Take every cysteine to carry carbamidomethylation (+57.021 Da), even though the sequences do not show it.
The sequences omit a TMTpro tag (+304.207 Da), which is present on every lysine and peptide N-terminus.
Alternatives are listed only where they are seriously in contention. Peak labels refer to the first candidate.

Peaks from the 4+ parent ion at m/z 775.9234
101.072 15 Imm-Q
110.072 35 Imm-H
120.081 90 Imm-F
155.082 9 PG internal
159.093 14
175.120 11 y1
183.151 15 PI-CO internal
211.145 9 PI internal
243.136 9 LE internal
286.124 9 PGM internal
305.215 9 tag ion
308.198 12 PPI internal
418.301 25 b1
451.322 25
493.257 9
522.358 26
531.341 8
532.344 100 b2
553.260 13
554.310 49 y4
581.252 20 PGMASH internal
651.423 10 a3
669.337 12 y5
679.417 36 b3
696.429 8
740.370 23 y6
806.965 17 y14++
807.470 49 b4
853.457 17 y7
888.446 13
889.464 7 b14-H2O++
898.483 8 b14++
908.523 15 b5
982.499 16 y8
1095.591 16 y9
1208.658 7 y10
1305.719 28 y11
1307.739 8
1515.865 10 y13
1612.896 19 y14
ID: LNFQTPGMASHPPIPILELADHIER (almost certain)
Mods: only the fixed ones
Precursor error: +4.7 ppm
Share of listed intensity explained: 85%
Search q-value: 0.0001
Residues the ladder does not order: P6-H11, P13-I14, H22-E24

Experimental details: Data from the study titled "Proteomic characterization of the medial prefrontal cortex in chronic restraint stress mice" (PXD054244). The material is from Mus musculus. The sample: material: medial prefrontal cortex. enzyme=trypsin. Analysis was carried out on Orbitrap Fusion Lumos.